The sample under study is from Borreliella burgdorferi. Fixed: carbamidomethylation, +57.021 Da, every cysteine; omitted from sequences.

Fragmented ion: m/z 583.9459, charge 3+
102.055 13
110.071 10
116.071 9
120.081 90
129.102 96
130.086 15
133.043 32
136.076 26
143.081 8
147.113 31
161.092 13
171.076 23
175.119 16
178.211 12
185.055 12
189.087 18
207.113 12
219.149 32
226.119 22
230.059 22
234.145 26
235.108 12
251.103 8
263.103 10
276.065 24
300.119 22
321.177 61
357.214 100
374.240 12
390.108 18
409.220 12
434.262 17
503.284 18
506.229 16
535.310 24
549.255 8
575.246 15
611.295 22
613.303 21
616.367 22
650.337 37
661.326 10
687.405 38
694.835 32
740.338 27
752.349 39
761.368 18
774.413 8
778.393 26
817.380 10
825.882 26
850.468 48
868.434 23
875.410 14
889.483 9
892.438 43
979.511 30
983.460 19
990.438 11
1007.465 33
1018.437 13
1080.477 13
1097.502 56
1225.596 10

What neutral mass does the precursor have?
Result 1748.816 Da; calc: (m/z − 1.00728) × 3.

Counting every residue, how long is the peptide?
It contains 13 residues.

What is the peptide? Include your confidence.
{"VFDYKNN[Deamidated]KEW[Oxidation]SFR": "90%", "VFDYKN[Deamidated]NKEW[Oxidation]SFR": "10%"}

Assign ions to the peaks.
y1 at 175.119, y3 at 409.220, y4 at 611.295, y5 at 740.338, y6 at 868.434, y7 at 983.460, y8 at 1097.502, y8(2+) at 549.255, y9 at 1225.596, y9(2+) at 613.303, y10(2+) at 694.835, y11(2+) at 752.349, y12(2+) at 825.882, y8-17 at 1080.477, a2 at 219.149, parent(2+) at 875.410, internal N[Deamidated]KEW[Oxidation] at 575.246, imm(E) at 102.055, imm(F) at 120.081, imm(Y) at 136.076

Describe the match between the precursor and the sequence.
That is an error of 0.0 ppm, since the calculated m/z is 583.9459.

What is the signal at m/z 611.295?
At m/z 611.295: y4, corresponding to the last 4 residues (WSFR), charge 1+.

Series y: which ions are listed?
y1, y3, y4, y5, y6, y7, y8, y9, y10, y11 and y12.